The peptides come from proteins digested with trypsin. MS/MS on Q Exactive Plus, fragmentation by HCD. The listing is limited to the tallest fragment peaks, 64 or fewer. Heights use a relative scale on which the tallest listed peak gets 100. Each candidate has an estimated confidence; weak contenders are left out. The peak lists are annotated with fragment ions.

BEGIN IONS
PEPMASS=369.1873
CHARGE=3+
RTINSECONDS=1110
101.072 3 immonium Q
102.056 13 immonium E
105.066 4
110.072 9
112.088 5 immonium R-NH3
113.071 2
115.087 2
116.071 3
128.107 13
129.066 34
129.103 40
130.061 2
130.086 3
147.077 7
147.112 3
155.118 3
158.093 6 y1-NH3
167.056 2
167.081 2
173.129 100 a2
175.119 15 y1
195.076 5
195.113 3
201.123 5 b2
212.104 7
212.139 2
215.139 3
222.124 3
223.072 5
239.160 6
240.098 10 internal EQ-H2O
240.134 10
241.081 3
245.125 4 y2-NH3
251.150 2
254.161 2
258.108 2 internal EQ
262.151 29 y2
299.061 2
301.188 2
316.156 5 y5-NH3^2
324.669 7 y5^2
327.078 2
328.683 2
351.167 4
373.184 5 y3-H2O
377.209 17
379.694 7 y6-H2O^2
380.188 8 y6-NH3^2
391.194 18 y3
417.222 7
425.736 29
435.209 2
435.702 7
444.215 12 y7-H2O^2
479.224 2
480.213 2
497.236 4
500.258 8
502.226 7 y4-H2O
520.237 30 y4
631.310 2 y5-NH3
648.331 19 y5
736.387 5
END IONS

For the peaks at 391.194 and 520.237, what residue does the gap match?
The step is 129.043; glutamate (E) has residue mass 129.043 and matches it.

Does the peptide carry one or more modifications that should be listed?
Negative.

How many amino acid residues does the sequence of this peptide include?
Residues: 9.

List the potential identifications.
1. SIEQKEESR, very strong, 99%

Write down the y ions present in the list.
y1, y2, y3, y4 and y5.

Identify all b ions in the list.
b2.

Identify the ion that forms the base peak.
Ion: a2. m/z: 173.129. Corresponds to the first 2 residues (SI), charge 1+, minus CO.